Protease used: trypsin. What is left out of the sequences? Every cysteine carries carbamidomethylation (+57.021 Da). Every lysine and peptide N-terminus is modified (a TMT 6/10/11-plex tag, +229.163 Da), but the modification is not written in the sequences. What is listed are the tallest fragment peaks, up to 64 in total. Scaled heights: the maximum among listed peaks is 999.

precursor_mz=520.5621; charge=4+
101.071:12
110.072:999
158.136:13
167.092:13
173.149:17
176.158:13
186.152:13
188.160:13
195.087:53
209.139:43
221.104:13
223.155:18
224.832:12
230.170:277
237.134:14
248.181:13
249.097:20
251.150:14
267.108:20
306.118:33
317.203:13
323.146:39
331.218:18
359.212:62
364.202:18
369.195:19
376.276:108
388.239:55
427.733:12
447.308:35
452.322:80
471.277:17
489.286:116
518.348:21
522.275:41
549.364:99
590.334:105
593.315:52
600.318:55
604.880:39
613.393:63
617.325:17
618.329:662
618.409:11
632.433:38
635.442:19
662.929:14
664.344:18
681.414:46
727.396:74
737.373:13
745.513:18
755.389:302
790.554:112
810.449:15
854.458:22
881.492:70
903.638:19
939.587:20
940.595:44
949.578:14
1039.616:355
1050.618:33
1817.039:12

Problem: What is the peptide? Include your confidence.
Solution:
  SATEHVQGHLGKK - 0.99

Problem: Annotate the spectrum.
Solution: y(1) at 376.276, y(3) at 790.554, y(4) at 903.638, y(4)++ at 452.322, y(6)++ at 549.364, y(7)++ at 613.393, y(8)++ at 662.929, b(1) at 317.203, b(2) at 388.239, b(3) at 489.286, b(4) at 618.329, b(5) at 755.389, b(6) at 854.458, b(6)++ at 427.733, y(7)-NH3++ at 604.880, b(3)-H2O at 471.277, b(4)-H2O at 600.318, b(5)-H2O at 737.373, b(5)-H2O++ at 369.195, a(4) at 590.334, a(5) at 727.396, GH-CO internal at 167.092, GH internal at 195.087, HV-CO internal at 209.139, HL-CO internal at 223.155, HV internal at 237.134, EH-H2O internal at 249.097, HL internal at 251.150, EH internal at 267.108, QGH internal at 323.146, immonium Q at 101.071, immonium H at 110.072, whole tag at 230.170

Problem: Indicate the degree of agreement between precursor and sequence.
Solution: The m/z should be 520.5624 in theory, so the error is -0.6 ppm.

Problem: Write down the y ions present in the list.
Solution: y1, y3, y4, y6, y7 and y8.

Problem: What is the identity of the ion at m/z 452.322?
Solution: The peak at m/z 452.322 is assigned to y(4)++, which represents the last 4 residues (LGKK), charge 2+.

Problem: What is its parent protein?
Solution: Beta-adrenergic receptor kinase 1 (GRK2, P25098), residues 127 to 139.